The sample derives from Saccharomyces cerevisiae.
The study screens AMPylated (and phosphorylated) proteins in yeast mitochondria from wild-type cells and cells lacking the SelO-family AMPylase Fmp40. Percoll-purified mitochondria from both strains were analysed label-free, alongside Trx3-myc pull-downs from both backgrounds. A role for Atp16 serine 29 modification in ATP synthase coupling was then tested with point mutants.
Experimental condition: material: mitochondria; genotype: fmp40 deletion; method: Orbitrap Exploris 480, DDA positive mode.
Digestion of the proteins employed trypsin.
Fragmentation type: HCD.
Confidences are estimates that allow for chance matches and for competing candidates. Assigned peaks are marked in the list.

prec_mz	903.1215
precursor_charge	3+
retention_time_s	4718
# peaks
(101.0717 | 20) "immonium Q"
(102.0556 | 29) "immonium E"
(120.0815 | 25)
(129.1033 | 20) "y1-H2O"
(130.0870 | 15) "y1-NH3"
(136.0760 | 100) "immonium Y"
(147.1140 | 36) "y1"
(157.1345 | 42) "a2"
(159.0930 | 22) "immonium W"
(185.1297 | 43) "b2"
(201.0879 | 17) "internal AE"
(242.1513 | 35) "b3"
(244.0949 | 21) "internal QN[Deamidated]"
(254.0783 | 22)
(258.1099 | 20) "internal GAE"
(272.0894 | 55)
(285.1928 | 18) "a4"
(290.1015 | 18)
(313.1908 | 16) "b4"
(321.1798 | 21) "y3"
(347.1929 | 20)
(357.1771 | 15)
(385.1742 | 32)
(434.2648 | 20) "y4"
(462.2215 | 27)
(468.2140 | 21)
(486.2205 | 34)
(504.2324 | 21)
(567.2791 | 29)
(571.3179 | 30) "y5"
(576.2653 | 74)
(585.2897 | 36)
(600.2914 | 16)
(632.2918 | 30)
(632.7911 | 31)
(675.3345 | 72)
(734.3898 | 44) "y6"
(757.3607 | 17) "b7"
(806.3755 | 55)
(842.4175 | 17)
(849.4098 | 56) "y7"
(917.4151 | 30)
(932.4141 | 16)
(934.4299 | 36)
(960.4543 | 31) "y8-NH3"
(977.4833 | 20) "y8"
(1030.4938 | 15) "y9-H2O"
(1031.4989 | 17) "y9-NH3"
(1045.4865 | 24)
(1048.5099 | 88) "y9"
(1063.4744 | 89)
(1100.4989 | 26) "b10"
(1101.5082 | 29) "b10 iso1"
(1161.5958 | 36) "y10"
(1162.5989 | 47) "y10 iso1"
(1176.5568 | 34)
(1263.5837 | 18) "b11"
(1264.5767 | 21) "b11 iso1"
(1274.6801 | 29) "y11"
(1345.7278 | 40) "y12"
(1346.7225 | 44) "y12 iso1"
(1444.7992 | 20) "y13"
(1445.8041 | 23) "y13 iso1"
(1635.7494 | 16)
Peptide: LAGAEEWTQNYVALLAQN[Deamidated]YHLSSK, 99%
Modified residues: deamidation on N18
Taxon: Saccharomyces cerevisiae
Order taken from the database: L1-A2, E5-W7, T8-N10